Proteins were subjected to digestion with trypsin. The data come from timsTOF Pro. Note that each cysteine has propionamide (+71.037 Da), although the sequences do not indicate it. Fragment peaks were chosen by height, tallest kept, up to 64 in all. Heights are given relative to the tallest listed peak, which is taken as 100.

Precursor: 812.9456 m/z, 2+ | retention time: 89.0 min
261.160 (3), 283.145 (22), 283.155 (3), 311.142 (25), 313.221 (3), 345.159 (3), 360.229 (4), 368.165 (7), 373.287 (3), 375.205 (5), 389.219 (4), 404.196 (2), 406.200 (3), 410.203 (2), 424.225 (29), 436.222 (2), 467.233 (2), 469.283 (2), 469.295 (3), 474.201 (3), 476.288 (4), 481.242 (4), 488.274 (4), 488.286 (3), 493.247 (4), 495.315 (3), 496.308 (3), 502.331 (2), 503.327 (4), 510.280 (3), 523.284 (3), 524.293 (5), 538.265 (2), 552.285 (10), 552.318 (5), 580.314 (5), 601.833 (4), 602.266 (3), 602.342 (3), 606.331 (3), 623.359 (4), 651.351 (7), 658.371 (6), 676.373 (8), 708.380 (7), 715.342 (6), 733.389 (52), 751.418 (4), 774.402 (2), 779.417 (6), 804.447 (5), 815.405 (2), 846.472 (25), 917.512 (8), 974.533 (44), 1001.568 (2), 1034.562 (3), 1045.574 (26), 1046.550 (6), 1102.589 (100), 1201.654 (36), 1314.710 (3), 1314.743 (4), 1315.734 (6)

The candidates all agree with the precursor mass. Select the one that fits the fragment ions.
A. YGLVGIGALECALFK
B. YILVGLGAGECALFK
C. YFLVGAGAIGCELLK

YFLVGAGAIGCELLK, choice C.

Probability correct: 99%
Labelled peaks:
ion	m/z
internal FL	261.160
a2	283.145
b2	311.142
internal IGC	345.159
internal FLV	360.229
y3	373.287
b3	424.225
internal IGCE	474.201
y4	502.331
b4	523.284
a5	552.318
b5	580.314
a6	623.359
b6	651.351
y5-H2O	658.371
y5	676.373
b7	708.380
y6	733.389
a8	751.418
b8	779.417
y7	846.472
y8	917.512
y9	974.533
y10	1045.574
y11	1102.589
y12	1201.654
y13	1314.743